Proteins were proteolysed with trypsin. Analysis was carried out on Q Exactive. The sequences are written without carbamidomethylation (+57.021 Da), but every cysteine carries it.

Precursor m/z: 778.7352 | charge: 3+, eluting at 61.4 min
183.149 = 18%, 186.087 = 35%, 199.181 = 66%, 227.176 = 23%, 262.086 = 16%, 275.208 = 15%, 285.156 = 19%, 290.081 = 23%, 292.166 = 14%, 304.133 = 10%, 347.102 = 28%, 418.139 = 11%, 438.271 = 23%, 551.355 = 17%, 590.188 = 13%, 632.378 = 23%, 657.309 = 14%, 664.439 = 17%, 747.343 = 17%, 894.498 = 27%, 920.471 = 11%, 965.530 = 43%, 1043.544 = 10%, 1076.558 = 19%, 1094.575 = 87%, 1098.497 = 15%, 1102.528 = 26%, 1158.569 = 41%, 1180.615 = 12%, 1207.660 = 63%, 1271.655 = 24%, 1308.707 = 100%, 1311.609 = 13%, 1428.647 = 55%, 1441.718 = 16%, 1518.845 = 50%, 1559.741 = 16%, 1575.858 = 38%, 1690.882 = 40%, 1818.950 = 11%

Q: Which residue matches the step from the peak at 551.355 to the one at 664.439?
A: The observed gap, 113.084, agrees with the residue mass of leucine or isoleucine (L/I), 113.084.

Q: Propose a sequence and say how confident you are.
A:
1. LICEGAN[Deamidated]GPITLEADDILYKK | 0.90

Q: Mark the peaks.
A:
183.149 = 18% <unknown>, 186.087 = 35% <unknown>, 199.181 = 66% <a2>, 227.176 = 23% <b2>, 262.086 = 16% <int. CE-CO>, 275.208 = 15% <y2>, 285.156 = 19% <unknown>, 290.081 = 23% <int. CE>, 292.166 = 14% <int. YK>, 304.133 = 10% <unknown>, 347.102 = 28% <int. CEG>, 418.139 = 11% <int. CEGA>, 438.271 = 23% <y3>, 551.355 = 17% <y4>, 590.188 = 13% <unknown>, 632.378 = 23% <unknown>, 657.309 = 14% <unknown>, 664.439 = 17% <y5>, 747.343 = 17% <unknown>, 894.498 = 27% <y7>, 920.471 = 11% <unknown>, 965.530 = 43% <y8>, 1043.544 = 10% <unknown>, 1076.558 = 19% <y9-H2O>, 1094.575 = 87% <y9>, 1098.497 = 15% <unknown>, 1102.528 = 26% <unknown>, 1158.569 = 41% <unknown>, 1180.615 = 12% <unknown>, 1207.660 = 63% <y10>, 1271.655 = 24% <unknown>, 1308.707 = 100% <y11>, 1311.609 = 13% <unknown>, 1428.647 = 55% <unknown>, 1441.718 = 16% <unknown>, 1518.845 = 50% <y13>, 1559.741 = 16% <unknown>, 1575.858 = 38% <y14>, 1690.882 = 40% <y15>, 1818.950 = 11% <y17>

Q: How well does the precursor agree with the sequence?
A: Compared with the calculated m/z (778.7348), the error amounts to +0.6 ppm.

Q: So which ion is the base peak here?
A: m/z 1308.707 is assigned as y11, that is, the last 11 residues (TLEADDILYKK), charge 1+.